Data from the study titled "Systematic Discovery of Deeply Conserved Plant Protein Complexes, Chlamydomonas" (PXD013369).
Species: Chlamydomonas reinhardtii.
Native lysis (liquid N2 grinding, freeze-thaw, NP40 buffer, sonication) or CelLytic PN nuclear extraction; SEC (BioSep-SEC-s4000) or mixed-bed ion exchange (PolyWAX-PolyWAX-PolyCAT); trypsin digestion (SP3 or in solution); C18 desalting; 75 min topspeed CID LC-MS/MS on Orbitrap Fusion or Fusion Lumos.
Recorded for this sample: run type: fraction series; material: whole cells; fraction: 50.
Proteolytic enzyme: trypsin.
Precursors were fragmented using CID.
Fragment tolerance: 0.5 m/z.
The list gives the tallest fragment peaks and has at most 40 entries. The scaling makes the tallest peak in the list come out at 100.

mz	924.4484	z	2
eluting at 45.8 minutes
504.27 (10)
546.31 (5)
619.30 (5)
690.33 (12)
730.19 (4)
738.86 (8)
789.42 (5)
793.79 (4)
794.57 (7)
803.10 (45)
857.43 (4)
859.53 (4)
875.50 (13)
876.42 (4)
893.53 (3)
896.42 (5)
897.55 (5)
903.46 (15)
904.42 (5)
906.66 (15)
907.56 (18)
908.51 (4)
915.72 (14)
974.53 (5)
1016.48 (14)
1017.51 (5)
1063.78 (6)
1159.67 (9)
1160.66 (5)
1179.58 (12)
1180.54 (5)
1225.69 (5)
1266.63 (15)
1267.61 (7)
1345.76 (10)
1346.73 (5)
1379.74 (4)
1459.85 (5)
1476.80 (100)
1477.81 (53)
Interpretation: ENTAC(cam)LNAVSELTAAQR [90%]
Molecular formula: C74H126N24O29S
Mass error: -1.1 ppm
Intensity explained: 21%
Backbone bonds with an ion: 5 of 16
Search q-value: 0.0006
Measured neutral mass: 1846.882 Da
What each peak is:
y5 546.31
y15++ 803.10
y8 875.50
y8 isotope 876.42
precursor-H2O++ 915.72
y9 974.53
y11 1159.67
y11 isotope 1160.66